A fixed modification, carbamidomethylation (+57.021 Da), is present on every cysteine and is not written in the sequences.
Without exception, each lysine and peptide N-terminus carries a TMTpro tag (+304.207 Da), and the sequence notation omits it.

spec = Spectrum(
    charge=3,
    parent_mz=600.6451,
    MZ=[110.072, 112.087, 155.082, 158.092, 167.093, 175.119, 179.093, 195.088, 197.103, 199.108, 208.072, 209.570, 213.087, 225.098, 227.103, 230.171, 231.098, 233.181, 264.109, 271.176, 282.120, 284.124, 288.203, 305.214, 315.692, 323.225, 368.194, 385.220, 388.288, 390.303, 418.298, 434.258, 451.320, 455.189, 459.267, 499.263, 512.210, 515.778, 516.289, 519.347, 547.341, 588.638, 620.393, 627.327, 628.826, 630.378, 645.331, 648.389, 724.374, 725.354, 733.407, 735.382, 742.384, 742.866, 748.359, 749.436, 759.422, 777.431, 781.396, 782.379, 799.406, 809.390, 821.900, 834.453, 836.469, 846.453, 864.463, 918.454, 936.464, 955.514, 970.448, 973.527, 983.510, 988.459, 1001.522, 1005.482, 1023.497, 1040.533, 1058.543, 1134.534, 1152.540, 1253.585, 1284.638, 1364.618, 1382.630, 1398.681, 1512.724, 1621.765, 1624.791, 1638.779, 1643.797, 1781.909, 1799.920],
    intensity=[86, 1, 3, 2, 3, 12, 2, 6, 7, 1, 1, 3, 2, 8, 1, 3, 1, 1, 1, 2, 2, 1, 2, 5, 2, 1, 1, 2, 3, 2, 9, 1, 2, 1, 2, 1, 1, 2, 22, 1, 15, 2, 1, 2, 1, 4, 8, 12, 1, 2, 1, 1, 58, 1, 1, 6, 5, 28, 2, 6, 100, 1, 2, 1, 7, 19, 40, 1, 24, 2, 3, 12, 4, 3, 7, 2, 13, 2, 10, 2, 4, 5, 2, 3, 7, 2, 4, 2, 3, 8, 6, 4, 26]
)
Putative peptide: LETESHGPEGGNLR
Conf.: confident
Not ruled out: none found
Mods: only the fixed ones | Precursor mass error: +0.0 ppm | Matched intensity: 91% | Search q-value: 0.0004 | Species: Python bivittatus
Peak assignments: imm(H) = 110.072 | imm(R-NH3) = 112.087 | int. GP = 155.082 | y_1-NH3 = 158.092 | int. HG-CO = 167.093 | y_1 = 175.119 | int. HG = 195.088 | int. SH-CO = 197.103 | int. PE-CO = 199.108 | int. ET-H2O = 213.087 | int. SH = 225.098 | int. PE = 227.103 | int. ET = 231.098 | int. SHG-H2O = 264.109 | y_2-NH3 = 271.176 | int. SHG = 282.120 | int. GPE = 284.124 | y_2 = 288.203 | intact tag = 305.214 | y_3-NH3 = 385.220 | a_1 = 390.303 | b_1 = 418.298 | int. TESH = 455.189 | y_4 = 459.267 | y_5-NH3 = 499.263 | y_5 = 516.289 | a_2 = 519.347 | b_2 = 547.341 | a_3 = 620.393 | y_6-H2O = 627.327 | b_3-H2O = 630.378 | y_6 = 645.331 | b_3 = 648.389 | y_7-H2O = 724.374 | y_7-NH3 = 725.354 | y_7 = 742.384 | b_12-NH3^2+ = 748.359 | a_4 = 749.436 | b_4-H2O = 759.422 | b_4 = 777.431 | y_8-H2O = 781.396 | y_8-NH3 = 782.379 | y_8 = 799.406 | a_5 = 836.469 | b_5-H2O = 846.453 | b_5 = 864.463 | y_9-H2O = 918.454 | y_9 = 936.464 | a_6 = 973.527 | b_6-H2O = 983.510 | b_6 = 1001.522 | y_10-H2O = 1005.482 | y_10 = 1023.497 | b_7-H2O = 1040.533 | b_7 = 1058.543 | y_11-H2O = 1134.534 | y_11 = 1152.540 | y_12 = 1253.585 | b_9 = 1284.638 | y_13-H2O = 1364.618 | y_13 = 1382.630 | b_11 = 1398.681 | b_12 = 1512.724 | prec = 1799.920

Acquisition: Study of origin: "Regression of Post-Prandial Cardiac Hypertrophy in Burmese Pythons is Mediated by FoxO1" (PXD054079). Derived from Python bivittatus. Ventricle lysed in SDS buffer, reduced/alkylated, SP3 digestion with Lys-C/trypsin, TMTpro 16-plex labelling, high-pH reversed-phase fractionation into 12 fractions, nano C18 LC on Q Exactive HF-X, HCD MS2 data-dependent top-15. Enzyme used for proteolysis: trypsin. Which instrument? Q Exactive HF-X. Charge deconvolution was applied to those fragments whose charge was readable.